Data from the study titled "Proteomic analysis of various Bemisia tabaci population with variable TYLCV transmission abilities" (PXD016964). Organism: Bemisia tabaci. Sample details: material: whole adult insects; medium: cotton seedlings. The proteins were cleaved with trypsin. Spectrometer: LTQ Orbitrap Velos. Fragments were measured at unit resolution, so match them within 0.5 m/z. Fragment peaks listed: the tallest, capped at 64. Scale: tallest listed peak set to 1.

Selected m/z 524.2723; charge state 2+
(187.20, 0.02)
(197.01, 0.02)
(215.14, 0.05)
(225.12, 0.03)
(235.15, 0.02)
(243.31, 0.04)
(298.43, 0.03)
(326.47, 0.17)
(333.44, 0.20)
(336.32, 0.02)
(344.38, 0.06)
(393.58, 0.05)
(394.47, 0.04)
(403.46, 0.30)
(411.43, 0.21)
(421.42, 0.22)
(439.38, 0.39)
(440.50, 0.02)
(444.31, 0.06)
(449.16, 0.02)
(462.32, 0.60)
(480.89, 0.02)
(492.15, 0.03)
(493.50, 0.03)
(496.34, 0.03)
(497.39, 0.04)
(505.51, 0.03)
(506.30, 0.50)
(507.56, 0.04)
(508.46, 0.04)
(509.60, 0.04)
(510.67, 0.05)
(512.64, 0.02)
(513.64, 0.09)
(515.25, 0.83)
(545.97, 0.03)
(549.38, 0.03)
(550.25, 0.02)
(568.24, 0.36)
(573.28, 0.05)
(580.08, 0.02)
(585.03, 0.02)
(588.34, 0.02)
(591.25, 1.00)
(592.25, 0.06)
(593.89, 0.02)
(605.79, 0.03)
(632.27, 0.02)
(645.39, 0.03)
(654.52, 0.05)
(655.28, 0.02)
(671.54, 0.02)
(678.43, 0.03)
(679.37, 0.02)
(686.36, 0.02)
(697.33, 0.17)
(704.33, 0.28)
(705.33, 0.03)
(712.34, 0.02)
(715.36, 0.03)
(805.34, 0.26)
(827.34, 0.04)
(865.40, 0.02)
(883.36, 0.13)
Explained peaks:
215.14 a2
225.12 b2-18
243.31 b2
326.47 b3-18
333.44 y2
344.38 b3
403.46 y6^2
439.38 b4-18
440.50 b4-18+i
444.31 y3-18
462.32 y3
515.25 precursor-18^2
568.24 b5-18
573.28 y4-18
591.25 y4
592.25 y4+i
697.33 b6-18
704.33 y5
705.33 y5+i
715.36 b6
805.34 y6
883.36 b7-18
Peptide: ELTLEEWK 0.99
Mods: none; Mass error: +1.5 ppm; Backbone bonds with an ion: 5 of 7; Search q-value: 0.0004; From protein: Hyaluronan/mRNA-binding protein domain-containing protein (BEMITA_LOCUS2887, A0A9P0EXT2); Protein positions: 395-402; Taxon: Bemisia tabaci; Residues whose order the peaks leave open: E1-L2, W7-K8